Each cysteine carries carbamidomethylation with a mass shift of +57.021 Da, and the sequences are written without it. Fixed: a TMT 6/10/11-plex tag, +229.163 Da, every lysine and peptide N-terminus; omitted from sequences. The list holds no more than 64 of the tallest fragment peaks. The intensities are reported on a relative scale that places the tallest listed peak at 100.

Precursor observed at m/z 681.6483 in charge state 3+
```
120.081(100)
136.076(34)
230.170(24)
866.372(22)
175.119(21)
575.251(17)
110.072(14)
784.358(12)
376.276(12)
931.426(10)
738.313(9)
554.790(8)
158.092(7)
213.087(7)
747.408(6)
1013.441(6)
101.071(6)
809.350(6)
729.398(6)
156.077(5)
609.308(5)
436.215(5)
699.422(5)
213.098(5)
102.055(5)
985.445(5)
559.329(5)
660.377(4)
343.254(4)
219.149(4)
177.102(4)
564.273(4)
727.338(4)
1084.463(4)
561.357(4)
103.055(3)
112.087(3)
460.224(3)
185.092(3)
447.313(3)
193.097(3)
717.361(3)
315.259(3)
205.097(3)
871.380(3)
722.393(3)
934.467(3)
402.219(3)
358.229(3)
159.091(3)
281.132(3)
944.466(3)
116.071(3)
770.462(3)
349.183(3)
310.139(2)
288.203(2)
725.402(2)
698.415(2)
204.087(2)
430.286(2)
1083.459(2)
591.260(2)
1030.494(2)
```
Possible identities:
- DDDYAGFVFGYQSSSR (99%)
Chemical formula: C88[13C]4H128N21[15N]O31; Theoretical neutral mass: 2041.9220 Da; Mass error: +0.5 ppm; Residues the ladder does not order: D1-D2
Labelled peaks: F immonium at 120.08, Y immonium at 136.08, cleaved tag at 230.17, b(6) at 866.37, y(1) at 175.12, b(3) at 575.25, y(7) at 784.36, y(8) at 931.43, b(4) at 738.31, y(1)-NH3 at 158.09, b(7) at 1013.44, Q immonium at 101.07, b(5) at 809.35, y(4) at 436.22, a(7) at 985.45, int. GF-CO at 177.10, y(5) at 564.27, y(6) at 727.34, R-NH3 immonium at 112.09, b(2) at 460.22, int. GF at 205.10, y(3) at 349.18, y(9) at 1030.49
Likely interfering peptide: ISETSLPPDMYECLR [z=3] - y(2) at 288.20, b(2) at 430.29, b(3) at 559.33, b(4) at 660.38, b(5) at 747.41, y(6) at 871.38, y(8) at 1083.46

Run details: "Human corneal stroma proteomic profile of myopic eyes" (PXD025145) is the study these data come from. This one is from Homo sapiens. Proteins were cut into peptides with trypsin. Acquired on Q Exactive with HCD.